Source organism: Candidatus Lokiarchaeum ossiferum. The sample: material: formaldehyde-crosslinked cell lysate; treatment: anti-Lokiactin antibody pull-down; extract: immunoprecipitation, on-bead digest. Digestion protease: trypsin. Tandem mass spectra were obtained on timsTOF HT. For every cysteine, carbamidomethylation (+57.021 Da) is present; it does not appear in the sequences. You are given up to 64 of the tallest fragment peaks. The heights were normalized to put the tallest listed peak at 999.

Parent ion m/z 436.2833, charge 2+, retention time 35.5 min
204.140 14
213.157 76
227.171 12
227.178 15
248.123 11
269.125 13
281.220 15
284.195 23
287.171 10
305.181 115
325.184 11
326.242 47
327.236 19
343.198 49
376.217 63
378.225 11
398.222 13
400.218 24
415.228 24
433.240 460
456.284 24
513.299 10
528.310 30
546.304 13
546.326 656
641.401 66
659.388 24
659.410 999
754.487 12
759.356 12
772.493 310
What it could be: {"VLILGATGK": "99%"}
PTMs: none
Theoretical neutral mass: 870.5539 Da
Matched intensity: 92%
Backbone bonds with an ion: 6 of 8
Fragment ions: 213.157 b2, 284.195 int. ILG, 287.171 y3-H2O, 305.181 y3, 326.242 b3, 343.198 int. LGAT, 376.217 y4, 415.228 y5-H2O, 433.240 y5, 528.310 y6-H2O, 546.326 y6, 641.401 y7-H2O, 659.410 y7, 754.487 y8-H2O, 772.493 y8